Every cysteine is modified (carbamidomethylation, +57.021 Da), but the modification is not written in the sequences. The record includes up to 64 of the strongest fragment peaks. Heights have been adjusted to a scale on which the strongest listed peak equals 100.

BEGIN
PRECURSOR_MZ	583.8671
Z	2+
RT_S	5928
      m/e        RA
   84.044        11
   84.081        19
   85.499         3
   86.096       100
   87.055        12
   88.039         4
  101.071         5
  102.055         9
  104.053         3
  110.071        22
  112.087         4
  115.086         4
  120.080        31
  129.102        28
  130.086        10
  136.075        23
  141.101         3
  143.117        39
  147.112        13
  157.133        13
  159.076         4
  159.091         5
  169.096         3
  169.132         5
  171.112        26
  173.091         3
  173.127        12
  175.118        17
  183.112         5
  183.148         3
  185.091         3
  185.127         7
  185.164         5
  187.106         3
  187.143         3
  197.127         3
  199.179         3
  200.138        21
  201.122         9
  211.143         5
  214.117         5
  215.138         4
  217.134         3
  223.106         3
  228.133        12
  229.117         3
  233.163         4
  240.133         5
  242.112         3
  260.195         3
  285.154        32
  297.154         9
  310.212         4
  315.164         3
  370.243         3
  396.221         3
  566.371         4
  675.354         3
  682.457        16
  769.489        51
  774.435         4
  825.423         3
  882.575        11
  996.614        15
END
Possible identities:
  AVNLSVPLVVR (0.98)
Mods: none
Elemental formula: C53H95N15O14
Calculated monoisotopic mass: 1165.7183 Da
Error: +1.2 ppm
Observed mass: 1165.720 Da
Residues the ladder does not order: A1-V2, V6-V10
Ions assigned: 86.10: imm. L/I; 87.06: imm. N; 112.09: imm. R-NH3; 143.12: a2; 169.10: internal-SV-H2O; 169.13: internal-VP-CO; 171.11: b2; 173.13: internal-LS-CO; 175.12: y1; 183.11: internal-LS-H2O; 183.15: internal-PL-CO; 187.11: internal-SV; 197.13: internal-VP; 200.14: internal-NL-CO; 201.12: internal-LS; 211.14: internal-PL; 214.12: internal-VN; 228.13: internal-NL; 285.15: b3; 297.15: internal-NLS-H2O; 310.21: internal-VPL; 315.16: internal-NLS; 682.46: y6; 769.49: y7; 882.58: y8; 996.61: y9

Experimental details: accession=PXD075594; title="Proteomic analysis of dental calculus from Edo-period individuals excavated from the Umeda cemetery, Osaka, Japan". Calculus (<10 mg) decalcified with EDTA (Tryps-IN protocol); EDTA supernatant and washed pellet fractions digested with trypsin and Lys-C, C18 StageTip cleanup; LC-MS/MS on Orbitrap Q Exactive Plus. Protease used: trypsin. Acquisition details: instrument Q Exactive Plus, fragmentation HCD.